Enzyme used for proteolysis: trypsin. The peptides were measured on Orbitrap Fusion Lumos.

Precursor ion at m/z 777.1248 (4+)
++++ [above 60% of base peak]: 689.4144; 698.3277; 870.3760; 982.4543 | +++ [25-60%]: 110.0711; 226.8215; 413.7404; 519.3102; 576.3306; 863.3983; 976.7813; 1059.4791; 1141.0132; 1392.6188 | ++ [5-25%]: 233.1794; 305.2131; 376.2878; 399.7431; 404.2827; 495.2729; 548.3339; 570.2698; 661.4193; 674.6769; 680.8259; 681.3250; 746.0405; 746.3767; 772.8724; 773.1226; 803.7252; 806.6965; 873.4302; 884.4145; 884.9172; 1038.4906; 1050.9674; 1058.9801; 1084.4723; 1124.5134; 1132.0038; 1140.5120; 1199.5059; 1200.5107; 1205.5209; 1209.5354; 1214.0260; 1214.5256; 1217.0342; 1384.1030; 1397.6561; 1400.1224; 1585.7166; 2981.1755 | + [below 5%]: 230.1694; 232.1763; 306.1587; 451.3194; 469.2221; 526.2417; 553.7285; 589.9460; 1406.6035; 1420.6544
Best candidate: [TMTpro]-VDGLHYFSDNK[TMTpro]DVDGDQTYMR + a sodium ion in place of a proton (+21.982 Da) (site open) - very likely
Ions assigned: 110.0711 = imm. H | 305.2131 = tag ion | 306.1587 = y2 | 376.2878 = a1 | 404.2827 = b1 | 413.7404 = b5 2+ | 469.2221 = y3 | 495.2729 = b6 2+ | 519.3102 = b2 | 548.3339 = a3 | 570.2698 = y4 | 576.3306 = b3 | 661.4193 = a4 | 674.6769 = b12 3+ | 680.8259 = b9 2+ | 681.3250 = b9 2+ 13C | 689.4144 = b4 | 698.3277 = y5 | 746.0405 = b14 3+ | 746.3767 = b14 3+ 13C | 772.8724 = parent-NH3 4+ | 773.1226 = parent-NH3 4+ 13C | 870.3760 = y7 | 873.4302 = y12 2+ | 1058.9801 = y15 2+ | 1084.4723 = y9 | 1132.0038 = y16-NH3 2+ | 1140.5120 = y16 2+ | 1199.5059 = y10